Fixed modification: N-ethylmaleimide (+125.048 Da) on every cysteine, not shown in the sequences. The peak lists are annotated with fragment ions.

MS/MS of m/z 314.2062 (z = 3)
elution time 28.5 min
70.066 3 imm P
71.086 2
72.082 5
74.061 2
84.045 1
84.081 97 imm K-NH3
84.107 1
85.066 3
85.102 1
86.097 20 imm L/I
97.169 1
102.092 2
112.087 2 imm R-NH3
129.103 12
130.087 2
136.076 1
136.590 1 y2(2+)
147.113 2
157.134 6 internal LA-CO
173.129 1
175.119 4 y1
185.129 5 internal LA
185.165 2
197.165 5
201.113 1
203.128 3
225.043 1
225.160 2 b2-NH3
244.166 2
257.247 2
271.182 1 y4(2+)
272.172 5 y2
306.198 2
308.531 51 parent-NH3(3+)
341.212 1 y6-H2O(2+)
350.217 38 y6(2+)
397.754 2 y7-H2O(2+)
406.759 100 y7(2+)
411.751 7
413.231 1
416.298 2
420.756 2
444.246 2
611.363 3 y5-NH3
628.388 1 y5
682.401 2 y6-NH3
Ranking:
* KLASLRPR [99%]
Mods: none
Share of listed intensity explained: 83%
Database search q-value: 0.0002
Protein's organism: Drosophila melanogaster
Order taken from the database: L5-R6

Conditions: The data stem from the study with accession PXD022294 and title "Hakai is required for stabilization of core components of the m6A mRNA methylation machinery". The sample was prepared from Drosophila melanogaster. Sample details: strain: S2R+; material: cells; genotype: control knockdown (lacZ dsRNA). Digestion of the proteins employed trypsin. Instrument: Q Exactive Plus, HCD.